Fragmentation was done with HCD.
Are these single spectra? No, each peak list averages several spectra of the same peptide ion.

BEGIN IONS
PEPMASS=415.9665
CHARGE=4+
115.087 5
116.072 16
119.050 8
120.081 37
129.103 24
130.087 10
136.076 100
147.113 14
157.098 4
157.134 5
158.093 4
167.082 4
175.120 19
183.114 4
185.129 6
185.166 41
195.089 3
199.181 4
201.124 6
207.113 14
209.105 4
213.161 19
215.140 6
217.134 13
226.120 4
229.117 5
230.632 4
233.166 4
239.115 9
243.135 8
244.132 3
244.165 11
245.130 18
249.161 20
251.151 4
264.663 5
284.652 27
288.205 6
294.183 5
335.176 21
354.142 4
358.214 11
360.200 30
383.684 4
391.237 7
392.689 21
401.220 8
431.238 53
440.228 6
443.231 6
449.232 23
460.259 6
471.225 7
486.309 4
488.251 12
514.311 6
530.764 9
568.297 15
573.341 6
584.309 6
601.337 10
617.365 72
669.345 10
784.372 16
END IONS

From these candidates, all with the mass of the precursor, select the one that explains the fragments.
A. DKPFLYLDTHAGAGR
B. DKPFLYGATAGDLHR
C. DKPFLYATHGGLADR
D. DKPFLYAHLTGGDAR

A
Matched b and y ions per candidate: 14 for A, 6 for B, 6 for C and 6 for D.

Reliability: firm, 99%
Peak assignments:
- immonium F, 120.08
- immonium Y, 136.08
- y1-17, 158.09
- y1, 175.12
- internal LD-28, 201.12
- internal HA, 209.11
- internal PF-28, 217.13
- b2-18, 226.12
- internal LD, 229.12
- internal TH, 239.12
- b2, 244.13
- internal PF, 245.13
- y6^2+, 284.65
- y7^2+, 335.18
- internal DTH, 354.14
- internal PFL, 358.21
- y4, 360.20
- y8-18^2+, 383.68
- y8^2+, 392.69
- y5, 431.24
- y9-18^2+, 440.23
- y9^2+, 449.23
- a4, 460.26
- b4-17, 471.23
- internal KPFL, 486.31
- b4, 488.25
- y10^2+, 530.76
- y6, 568.30
- a5, 573.34
- b5-17, 584.31
- b5, 601.34
- y7, 669.35
- y8, 784.37